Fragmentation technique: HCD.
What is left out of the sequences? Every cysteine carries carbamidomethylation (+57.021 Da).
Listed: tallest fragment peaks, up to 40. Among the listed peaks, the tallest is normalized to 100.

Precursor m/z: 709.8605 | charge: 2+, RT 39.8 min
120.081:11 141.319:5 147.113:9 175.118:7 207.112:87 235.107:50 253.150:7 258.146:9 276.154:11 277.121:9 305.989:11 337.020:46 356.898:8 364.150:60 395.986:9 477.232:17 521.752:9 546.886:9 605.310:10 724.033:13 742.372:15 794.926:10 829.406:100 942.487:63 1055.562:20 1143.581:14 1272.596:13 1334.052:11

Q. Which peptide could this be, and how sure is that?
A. SFELLSHTVEEK, confident

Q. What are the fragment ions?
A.
120.08 Imm-F
147.11 y1
207.11 a2
235.11 b2
258.15 y2-H2O
276.15 y2
364.15 b3
477.23 b4
605.31 y5
742.37 y6
829.41 y7
942.49 y8
1055.56 y9
1143.58 b10
1272.60 b11

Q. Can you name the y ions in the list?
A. y1, y2, y5, y6, y7, y8 and y9.

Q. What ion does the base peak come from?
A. The peak at m/z 829.406 belongs to y7, i.e. the last 7 residues (SHTVEEK), charge 1+.

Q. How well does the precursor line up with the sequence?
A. Referenced to the computed m/z of 709.8617, the error is -1.7 ppm.

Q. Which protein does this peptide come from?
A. COP9 signalosome complex subunit 6 (COPS6, Q7L5N1), residues 86 to 97.